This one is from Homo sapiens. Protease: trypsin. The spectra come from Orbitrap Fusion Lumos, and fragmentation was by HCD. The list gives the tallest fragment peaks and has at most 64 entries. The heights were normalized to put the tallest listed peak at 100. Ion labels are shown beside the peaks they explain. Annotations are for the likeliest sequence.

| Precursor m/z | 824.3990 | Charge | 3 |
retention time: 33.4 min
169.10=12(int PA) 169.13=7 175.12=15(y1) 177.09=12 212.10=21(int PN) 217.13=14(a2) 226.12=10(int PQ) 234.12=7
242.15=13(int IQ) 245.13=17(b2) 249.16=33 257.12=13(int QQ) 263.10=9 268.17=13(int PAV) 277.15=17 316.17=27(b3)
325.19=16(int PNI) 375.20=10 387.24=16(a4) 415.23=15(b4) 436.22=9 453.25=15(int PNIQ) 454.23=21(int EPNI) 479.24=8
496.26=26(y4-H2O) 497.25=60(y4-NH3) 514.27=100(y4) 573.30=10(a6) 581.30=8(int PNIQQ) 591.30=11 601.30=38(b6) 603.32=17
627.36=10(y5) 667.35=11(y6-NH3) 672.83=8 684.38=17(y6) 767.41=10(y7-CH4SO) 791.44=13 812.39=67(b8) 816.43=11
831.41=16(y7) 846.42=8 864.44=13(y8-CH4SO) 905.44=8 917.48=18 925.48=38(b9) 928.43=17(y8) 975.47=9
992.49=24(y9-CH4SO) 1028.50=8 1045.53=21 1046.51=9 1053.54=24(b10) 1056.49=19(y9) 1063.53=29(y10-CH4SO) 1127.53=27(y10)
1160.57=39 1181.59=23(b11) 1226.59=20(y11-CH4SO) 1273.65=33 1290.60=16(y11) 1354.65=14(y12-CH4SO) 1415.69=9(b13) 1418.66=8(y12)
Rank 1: FPAVGEPNIQQYAQN[Ammonia-loss]M[Oxidation]GLPQNR
Reliability: leaning, 70%
Alternatives: nothing close
Measured neutral mass: 2470.175 Da